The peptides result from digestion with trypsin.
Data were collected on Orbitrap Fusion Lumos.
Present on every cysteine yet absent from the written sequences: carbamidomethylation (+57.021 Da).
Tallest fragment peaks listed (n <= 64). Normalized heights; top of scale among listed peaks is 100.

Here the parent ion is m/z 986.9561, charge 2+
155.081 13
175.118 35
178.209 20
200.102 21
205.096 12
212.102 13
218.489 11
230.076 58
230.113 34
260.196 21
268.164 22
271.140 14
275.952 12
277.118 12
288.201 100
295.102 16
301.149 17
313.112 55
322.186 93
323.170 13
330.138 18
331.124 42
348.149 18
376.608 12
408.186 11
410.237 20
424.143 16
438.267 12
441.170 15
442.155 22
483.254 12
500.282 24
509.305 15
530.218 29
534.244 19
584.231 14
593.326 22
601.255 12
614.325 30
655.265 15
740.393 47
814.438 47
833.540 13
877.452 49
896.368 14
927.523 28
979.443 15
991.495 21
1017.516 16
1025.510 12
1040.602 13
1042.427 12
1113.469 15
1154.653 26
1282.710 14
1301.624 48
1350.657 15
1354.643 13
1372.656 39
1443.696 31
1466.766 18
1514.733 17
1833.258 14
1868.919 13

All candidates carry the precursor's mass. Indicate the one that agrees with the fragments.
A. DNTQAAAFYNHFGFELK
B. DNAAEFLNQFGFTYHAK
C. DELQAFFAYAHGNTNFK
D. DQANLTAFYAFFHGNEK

Choose A, DNTQAAAFYNHFGFELK. Matches among the b and y ions: 13 for A, 1 for B, 0 for C and 0 for D.

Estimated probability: 99%
Fragment assignments: b2 (230.076), y2 (260.196), internal QAA (271.140), internal TQA (301.149), b3-H2O (313.112), b3 (331.124), b4-H2O (441.170), b4-NH3 (442.155), b5 (530.218), b6-NH3 (584.231), y5 (593.326), b6 (601.255), b7-NH3 (655.265), y6 (740.393), y7 (877.452), y8 (991.495), y10 (1301.624), y11-H2O (1354.643), y11 (1372.656), y12 (1443.696), y13 (1514.733)